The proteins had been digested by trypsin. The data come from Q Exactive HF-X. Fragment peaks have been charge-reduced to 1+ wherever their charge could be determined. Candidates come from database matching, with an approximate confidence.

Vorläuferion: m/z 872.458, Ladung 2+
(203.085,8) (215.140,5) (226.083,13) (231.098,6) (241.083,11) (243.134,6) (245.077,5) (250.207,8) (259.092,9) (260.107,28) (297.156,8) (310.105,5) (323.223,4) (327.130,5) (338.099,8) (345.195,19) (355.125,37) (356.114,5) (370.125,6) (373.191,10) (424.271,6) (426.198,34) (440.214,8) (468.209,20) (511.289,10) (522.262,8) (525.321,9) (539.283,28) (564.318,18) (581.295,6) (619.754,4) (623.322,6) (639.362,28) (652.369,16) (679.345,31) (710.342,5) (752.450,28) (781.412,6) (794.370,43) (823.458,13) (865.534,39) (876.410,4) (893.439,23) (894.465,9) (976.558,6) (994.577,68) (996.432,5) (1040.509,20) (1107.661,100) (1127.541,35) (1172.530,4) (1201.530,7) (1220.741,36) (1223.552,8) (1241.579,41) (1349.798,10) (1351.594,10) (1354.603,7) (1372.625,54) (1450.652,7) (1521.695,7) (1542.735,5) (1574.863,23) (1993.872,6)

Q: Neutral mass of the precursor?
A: M = (m/z − 1.00728) × 2 = 1742.901 Da.

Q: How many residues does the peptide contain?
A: Its length is 15 residues.

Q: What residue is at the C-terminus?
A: K = lysine.

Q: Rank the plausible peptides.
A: VS[+79.9663]QEILELLNTTTAK[+4.0251] (prob. 99%)

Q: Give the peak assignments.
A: 1107.661 = y10 | 994.577 = y9 | 865.534 = y8 | 1220.741 = y11 | 426.198 = b4-98 | 639.362 = y6 | 752.450 = y7 | 539.283 = b5-98 | 652.369 = b6-98 | 1349.798 = y12 | 525.321 = y5 | 297.156 = b3-98 | 424.271 = y4 | 243.134 = internal-EI | 976.558 = y9-18 | 781.412 = b7-98 | 215.140 = internal-EI-28 | 323.223 = y3

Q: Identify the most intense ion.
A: Peak at m/z 1107.661, assigned y10: the last 10 residues (LELLNTTTAK), charge 1+.

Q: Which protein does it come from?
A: N(6)-adenosine-methyltransferase catalytic subunit METTL3 (METTL3, Q86U44), residues 242 to 256.

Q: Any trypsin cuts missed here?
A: Zero missed sites.